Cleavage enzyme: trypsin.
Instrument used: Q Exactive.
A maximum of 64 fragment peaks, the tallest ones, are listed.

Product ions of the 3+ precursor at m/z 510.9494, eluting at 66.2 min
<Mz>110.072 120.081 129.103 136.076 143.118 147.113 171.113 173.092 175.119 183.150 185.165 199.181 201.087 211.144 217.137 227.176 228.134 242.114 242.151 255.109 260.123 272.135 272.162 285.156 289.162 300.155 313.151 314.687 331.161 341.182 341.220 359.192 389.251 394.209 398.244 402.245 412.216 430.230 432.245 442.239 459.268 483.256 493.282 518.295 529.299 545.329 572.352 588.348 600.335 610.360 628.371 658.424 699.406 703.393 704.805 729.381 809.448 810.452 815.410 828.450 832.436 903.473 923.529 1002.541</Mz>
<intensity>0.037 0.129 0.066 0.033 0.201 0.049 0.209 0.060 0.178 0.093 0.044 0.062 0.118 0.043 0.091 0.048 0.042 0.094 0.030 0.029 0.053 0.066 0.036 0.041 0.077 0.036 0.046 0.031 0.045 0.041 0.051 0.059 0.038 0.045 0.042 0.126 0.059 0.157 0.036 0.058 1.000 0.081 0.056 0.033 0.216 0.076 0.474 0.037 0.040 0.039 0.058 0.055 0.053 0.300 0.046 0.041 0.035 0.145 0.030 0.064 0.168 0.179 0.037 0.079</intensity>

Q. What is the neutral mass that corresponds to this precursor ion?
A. The calculation (m/z − 1.00728) × 3 returns 1529.826 Da.

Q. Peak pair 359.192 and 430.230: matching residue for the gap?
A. The distance between the peaks is 71.038, which fits the residue mass of alanine (A), 71.037.

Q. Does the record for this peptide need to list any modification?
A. No reportable modification.

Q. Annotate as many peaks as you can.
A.
143.118  a2
171.113  b2
173.092  internal TA
175.119  y1
201.087  internal AE
228.134  internal LN
242.114  internal AST-H2O
260.123  internal AST
272.135  y2-NH3
272.162  internal TAV
285.156  internal GLN
289.162  y2
300.155  internal VAE
331.161  internal ASTA
341.182  b4-H2O
341.220  internal AVVA
359.192  b4
398.244  internal LGLN
402.245  y3
412.216  b5-H2O
430.230  b5
442.239  y4-NH3
459.268  y4
529.299  b6
572.352  y5
610.360  b7-H2O
628.371  b7
699.406  b8
703.393  y6
815.410  y7-NH3
828.450  b9
832.436  y7
903.473  y8
1002.541  y9

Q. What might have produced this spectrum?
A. VASTAVVAEMLGLNR
Estimated probability: 0.99

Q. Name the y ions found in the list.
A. y1, y2, y3, y4, y5, y6, y7, y8 and y9.

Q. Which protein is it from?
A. 2-methylcitrate dehydratase (GPY51_04925, A0A6L9JKL9), residues 177 to 191.

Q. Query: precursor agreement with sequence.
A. Calculated m/z: 510.9485; error: +1.8 ppm.